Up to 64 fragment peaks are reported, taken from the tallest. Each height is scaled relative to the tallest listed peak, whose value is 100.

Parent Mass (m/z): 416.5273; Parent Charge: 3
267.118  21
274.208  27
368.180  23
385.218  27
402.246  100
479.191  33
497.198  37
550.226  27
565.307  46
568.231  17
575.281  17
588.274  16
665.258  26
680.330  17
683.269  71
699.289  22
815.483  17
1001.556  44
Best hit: EHTEADYQVR 90%
PTMs: none
Formula: C52H78N16O20
Monoisotopic mass: 1246.5578 Da
Share of listed intensity explained: 68%
Backbone bonds with an ion: 4 of 9
Precursor neutral mass: 1246.560 Da
Peak annotations: 385.218 [y3-NH3] | 402.246 [y3] | 479.191 [b4-H2O] | 497.198 [b4] | 550.226 [b5-H2O] | 565.307 [y4] | 568.231 [b5] | 665.258 [b6-H2O] | 680.330 [y5] | 683.269 [b6]

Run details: In terms of species, the sample is from Xenopus laevis. Conditions of this sample: material: chromatin immunoprecipitate from sperm nuclei replicated in egg extract; extract: formaldehyde cross-linked chromatin immunoprecipitation, in-gel tryptic digest. Enzyme used for proteolysis: trypsin. These spectra were measured on TripleTOF 4600.